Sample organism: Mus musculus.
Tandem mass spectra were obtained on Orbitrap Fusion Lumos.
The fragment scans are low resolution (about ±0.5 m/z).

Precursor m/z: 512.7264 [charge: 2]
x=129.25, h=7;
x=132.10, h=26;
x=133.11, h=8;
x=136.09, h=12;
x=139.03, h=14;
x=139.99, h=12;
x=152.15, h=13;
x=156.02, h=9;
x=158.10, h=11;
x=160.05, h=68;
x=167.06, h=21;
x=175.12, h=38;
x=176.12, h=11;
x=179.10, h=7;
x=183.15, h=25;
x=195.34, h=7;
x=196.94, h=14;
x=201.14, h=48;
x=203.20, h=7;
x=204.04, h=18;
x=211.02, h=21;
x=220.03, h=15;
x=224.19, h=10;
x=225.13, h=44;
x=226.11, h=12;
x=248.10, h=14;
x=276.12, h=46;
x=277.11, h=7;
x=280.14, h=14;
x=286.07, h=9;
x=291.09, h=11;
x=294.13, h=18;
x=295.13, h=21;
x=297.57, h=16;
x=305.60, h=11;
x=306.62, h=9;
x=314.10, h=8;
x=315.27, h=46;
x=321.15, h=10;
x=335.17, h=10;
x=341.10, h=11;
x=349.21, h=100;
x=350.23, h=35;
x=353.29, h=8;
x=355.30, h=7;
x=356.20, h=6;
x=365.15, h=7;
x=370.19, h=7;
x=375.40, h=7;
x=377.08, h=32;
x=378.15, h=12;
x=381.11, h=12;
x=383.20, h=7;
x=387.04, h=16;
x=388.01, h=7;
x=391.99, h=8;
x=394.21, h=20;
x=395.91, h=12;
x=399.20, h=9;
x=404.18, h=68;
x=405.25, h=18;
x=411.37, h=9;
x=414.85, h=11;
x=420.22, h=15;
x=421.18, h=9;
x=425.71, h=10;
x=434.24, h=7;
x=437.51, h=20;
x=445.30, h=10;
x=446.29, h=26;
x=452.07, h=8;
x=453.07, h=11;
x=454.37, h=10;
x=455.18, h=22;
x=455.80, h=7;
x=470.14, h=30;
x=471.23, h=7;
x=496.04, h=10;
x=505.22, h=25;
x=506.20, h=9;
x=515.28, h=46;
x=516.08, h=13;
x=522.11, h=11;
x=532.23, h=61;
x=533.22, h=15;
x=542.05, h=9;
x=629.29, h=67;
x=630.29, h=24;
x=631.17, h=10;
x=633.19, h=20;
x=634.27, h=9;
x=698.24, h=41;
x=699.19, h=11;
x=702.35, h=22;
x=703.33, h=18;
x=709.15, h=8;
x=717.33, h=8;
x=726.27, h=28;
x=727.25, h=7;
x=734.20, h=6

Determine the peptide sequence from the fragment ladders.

Converting the precursor at m/z 512.7264 (2+) to neutral mass gives 1023.438 Da.

y-ion series, C-terminus onward, starting at 19.018 (water plus a proton):
y1 175.12: +156.10 = R
y2 276.12: +101.00 = T
y3 404.18: +128.06 = K/Q
y4 532.23: +128.05 = K/Q
y5 629.29: +97.06 = P
Gap from the last y ion to MH+: 395.16 = a stretch that the mass alone does not identify

Reading, N- to C-terminus: {395.16}P(K/Q)(K/Q)TR (unresolved stretches are given as masses).

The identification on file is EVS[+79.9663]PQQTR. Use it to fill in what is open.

EVS[+79.9663] weighs 395.109, for the gap of 395.16.
Peptide mass: 1023.439 Da (calculated).

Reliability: 99%
Identified fragments:
- y1-NH3, 158.10
- y1, 175.12
- a2, 201.14
- b2-H2O, 211.02
- y2, 276.12
- y5++, 315.27
- y3, 404.18
- y3 iso1, 405.25
- y4, 532.23
- y4 iso1, 533.22
- y5, 629.29
- y5 iso1, 630.29
- y6-H3PO4, 698.24
- y6-H3PO4 iso1, 699.19